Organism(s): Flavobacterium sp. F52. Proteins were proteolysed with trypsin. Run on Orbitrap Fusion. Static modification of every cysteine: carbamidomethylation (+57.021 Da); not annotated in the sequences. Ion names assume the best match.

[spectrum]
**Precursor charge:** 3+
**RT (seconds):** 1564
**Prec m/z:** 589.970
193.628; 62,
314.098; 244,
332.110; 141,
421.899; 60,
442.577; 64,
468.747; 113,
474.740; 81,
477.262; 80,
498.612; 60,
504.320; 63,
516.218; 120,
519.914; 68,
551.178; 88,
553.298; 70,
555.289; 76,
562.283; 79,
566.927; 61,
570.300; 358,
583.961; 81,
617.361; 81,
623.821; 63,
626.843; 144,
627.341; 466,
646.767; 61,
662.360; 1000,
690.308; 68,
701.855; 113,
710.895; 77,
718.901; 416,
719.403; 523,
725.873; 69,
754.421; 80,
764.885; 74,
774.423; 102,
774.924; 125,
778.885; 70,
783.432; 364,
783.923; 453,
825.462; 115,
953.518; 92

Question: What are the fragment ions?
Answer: 617.36 = y_5, 754.42 = y_6, 825.46 = y_7, 953.52 = y_8, 477.26 = y_8^2+, 570.30 = y_9^2+, 626.84 = y_10^2+, 662.36 = y_11^2+, 718.90 = y_12^2+, 783.43 = y_13^2+, 332.11 = b_3, 468.75 = y_8-NH3^2+, 774.42 = y_13-H2O^2+, 774.92 = y_13-NH3^2+, 314.10 = b_3-H2O, 583.96 = p-H2O^3+, 719.40 = y_12^2+ isotope

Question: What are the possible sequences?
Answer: DSELALWQAHNVEKK, 0.99

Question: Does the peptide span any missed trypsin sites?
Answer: n = 1; after K14.

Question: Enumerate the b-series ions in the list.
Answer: b3.

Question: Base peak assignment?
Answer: Peak at m/z 662.360, assigned y_11^2+: the last 11 residues (ALWQAHNVEKK), charge 2+.